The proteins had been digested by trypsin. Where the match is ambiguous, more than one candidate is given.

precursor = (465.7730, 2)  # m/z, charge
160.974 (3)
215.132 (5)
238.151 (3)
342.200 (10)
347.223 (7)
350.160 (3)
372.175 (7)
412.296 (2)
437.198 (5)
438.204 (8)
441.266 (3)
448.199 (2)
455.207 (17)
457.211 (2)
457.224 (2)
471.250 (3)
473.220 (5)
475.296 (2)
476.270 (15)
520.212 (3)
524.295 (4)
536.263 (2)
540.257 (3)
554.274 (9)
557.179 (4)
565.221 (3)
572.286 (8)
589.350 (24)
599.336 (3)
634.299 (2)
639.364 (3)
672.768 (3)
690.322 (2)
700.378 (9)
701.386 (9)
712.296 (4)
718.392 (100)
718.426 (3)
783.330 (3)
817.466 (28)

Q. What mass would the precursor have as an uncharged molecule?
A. That works out to 929.531 Da: (m/z − 1.00728) × 2.

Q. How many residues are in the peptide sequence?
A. It has 8 residues.

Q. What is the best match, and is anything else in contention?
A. IVEIETVK
Probability: 98%
Alternative assignments: none found

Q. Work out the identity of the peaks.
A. b3 at 342.200, y3 at 347.223, internal-EIE at 372.175, internal-EIET at 473.220, y4 at 476.270, y5 at 589.350, y6-H2O at 700.378, y6 at 718.392, y7 at 817.466

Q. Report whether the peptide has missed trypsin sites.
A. It has none.

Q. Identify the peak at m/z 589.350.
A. m/z 589.350, ion y5, the last 5 residues (IETVK), charge 1+.

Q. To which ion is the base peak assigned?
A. The signal at m/z 718.392 corresponds to y6, namely the last 6 residues (EIETVK), charge 1+.